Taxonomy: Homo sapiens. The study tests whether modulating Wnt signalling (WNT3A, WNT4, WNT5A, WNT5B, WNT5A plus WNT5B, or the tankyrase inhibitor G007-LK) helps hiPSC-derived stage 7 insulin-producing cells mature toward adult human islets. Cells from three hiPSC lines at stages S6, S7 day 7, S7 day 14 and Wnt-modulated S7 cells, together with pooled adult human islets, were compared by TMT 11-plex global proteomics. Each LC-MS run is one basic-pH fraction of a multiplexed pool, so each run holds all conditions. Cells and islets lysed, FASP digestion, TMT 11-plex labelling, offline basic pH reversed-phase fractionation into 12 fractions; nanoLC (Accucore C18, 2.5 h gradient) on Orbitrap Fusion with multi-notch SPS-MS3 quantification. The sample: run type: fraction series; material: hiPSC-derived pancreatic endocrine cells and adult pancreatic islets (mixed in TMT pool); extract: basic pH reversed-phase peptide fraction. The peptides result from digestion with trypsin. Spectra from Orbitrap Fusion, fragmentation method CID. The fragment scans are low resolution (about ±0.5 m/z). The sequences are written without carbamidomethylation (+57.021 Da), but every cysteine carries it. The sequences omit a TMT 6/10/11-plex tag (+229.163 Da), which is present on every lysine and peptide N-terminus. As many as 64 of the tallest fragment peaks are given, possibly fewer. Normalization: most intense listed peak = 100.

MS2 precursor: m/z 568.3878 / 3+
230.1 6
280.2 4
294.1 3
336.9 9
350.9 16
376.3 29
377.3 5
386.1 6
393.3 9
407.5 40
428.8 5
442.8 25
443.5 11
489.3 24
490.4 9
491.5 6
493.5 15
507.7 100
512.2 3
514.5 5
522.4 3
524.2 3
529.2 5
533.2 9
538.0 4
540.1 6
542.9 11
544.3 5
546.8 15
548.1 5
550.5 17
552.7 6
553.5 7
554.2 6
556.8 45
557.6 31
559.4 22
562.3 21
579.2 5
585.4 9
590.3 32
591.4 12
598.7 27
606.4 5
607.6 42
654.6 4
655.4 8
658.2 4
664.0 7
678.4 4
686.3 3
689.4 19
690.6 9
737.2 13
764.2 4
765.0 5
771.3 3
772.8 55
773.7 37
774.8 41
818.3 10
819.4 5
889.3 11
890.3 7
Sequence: KLLAEVTLK isolated at M+1 (probable); alternatively FRRSLLLLVK (outside chance)
Mods: only the fixed ones
Explained intensity: 51%
Cleavages seen: 7 of 8
Measured neutral mass: 1702.142 Da (M+1 peak)
Matched peaks, assuming the first: {"b(5)++": 507.7, "b(6)++": 556.8, "b(7)++": 607.6, "b(3)++": 407.5, "y(3)+": 590.3, "y(1)+": 376.3, "b(4)++": 442.8, "y(2)+": 489.3, "a(1)+": 559.4, "precursor-H2O+++": 562.3, "y(4)+": 689.4, "b(2)++": 350.9, "y(3)+ iso1": 591.4, "y(5)+": 818.3, "y(2)+ iso1": 490.4, "y(4)+ iso1": 690.6, "b(8)++": 664.0, "y(1)+ iso1": 377.3, "y(5)+ iso1": 819.4}